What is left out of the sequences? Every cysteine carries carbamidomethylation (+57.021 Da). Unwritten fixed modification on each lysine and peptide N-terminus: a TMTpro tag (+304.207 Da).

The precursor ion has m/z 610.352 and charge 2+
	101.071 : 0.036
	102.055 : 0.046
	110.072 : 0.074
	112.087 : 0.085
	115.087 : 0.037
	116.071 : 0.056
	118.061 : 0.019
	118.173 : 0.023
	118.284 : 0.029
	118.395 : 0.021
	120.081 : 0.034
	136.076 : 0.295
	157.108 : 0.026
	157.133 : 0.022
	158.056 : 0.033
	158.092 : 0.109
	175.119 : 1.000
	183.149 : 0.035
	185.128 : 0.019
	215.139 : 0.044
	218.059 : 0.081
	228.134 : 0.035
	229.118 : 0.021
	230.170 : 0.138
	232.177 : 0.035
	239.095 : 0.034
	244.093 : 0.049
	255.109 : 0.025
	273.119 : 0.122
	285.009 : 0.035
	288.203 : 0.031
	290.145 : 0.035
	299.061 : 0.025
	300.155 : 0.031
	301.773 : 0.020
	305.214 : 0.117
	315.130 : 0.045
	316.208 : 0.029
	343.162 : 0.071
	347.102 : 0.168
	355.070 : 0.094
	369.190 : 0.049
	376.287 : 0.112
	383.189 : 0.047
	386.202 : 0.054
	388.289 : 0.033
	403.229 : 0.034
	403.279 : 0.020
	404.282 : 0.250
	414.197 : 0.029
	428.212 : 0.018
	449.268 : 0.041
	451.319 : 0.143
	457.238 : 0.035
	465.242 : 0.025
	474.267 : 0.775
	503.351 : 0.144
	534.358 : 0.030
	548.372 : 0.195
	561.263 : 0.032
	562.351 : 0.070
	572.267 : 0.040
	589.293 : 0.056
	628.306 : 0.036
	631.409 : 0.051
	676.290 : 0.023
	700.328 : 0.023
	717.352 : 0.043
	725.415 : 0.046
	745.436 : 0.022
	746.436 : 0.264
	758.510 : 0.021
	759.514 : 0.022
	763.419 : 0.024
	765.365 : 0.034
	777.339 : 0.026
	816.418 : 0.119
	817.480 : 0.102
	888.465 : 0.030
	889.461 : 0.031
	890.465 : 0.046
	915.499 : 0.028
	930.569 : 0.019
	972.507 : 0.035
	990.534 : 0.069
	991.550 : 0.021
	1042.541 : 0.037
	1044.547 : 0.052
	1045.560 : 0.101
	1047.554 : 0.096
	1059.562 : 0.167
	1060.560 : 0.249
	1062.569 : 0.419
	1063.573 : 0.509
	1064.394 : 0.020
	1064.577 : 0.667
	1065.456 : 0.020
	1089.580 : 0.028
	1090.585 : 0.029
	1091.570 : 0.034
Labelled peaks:
- y1 +R, 175.12
- y2 +D, 290.15
- y3 +L, 403.23
- y4 +A, 474.27
- y5 +D, 589.29
- y6 +Q, 717.35
- y7 +V, 816.42
- b1 +V, 404.28
- b2 +V, 503.35
- b3 +Q, 631.41
- b4 +D, 746.44
- b5 +A, 817.48
- y1-H2O, 157.11
- y1-NH3, 158.09
- y2-NH3, 273.12
- y3-NH3, 386.20
- y4-NH3, 457.24
- y5-NH3, 572.27
- y6-NH3, 700.33
- a1, 376.29
- internal DAL, 300.16
- internal QDA, 315.13
- internal VQD, 343.16
- internal VQDA, 414.20
- internal QDAL, 428.21
- imm Q, 101.07
- imm R-NH3, 112.09
- cleaved tag, 305.21
Proposed peptide: VVQDALDR
Confidence in the match: 0.99
Modifications: only the fixed ones
Chemical formula: C46[13C]7H91N13[15N]2O17
Share of listed intensity explained: 42%
Bond coverage: 7 of 7
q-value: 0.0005
Neutral mass: 1218.689 Da
Order not shown by the fragments: none

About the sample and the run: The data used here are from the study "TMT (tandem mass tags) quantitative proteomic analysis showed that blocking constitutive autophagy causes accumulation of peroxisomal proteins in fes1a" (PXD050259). The specimen is from Arabidopsis thaliana. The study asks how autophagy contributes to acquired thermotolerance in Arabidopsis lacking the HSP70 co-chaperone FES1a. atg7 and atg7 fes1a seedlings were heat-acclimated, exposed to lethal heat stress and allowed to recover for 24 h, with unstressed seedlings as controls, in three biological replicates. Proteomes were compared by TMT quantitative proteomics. Proteins were digested with trypsin. Spectra were acquired by HCD fragmentation; the instrument was Q Exactive HF.